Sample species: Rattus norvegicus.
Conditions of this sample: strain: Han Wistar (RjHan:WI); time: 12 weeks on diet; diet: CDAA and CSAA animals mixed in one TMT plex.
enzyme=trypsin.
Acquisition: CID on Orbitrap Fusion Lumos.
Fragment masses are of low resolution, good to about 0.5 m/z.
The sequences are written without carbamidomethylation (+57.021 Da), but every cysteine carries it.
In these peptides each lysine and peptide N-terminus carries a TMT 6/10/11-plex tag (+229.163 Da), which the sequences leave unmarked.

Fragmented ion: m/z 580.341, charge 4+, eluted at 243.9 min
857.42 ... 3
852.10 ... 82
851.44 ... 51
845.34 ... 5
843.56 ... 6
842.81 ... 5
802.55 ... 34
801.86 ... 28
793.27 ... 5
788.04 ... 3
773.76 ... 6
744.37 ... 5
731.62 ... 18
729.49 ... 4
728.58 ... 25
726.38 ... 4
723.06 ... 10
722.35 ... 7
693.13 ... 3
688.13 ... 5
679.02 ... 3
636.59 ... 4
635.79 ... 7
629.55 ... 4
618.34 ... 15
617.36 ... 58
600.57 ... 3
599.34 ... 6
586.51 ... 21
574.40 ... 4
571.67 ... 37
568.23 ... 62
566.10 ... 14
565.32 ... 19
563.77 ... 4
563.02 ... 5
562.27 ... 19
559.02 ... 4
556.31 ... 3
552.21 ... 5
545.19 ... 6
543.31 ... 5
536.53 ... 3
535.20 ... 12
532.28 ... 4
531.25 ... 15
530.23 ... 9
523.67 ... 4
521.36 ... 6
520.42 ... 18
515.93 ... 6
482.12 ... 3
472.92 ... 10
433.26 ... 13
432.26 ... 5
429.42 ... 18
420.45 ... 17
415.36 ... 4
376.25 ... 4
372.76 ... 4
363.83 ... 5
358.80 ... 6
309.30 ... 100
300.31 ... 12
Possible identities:
  TLVNSISNLVNAFVPSGK, probability 0.99
Chemical formula: C99[13C]8H178N24[15N]2O30
Share of listed intensity explained: 48%
Cleavages seen: 11 of 17
From protein: Acid ceramidase (Asah1, Q6P7S1)
Position in protein: 74-91
Organism: Rattus norvegicus
Assigned peaks:
309.30  y4++
376.25  y1
429.42  b6++
433.26  y2
472.92  b7++
520.42  y3
521.36  y3 iso1
543.31  b3
565.32  y9-H2O++
574.40  y9++
586.51  b9++
617.36  y4
618.34  y4 iso1
728.58  b12++
731.62  y12++
744.37  b5
788.04  y13++
801.86  b13++
851.44  b14++
857.42  b6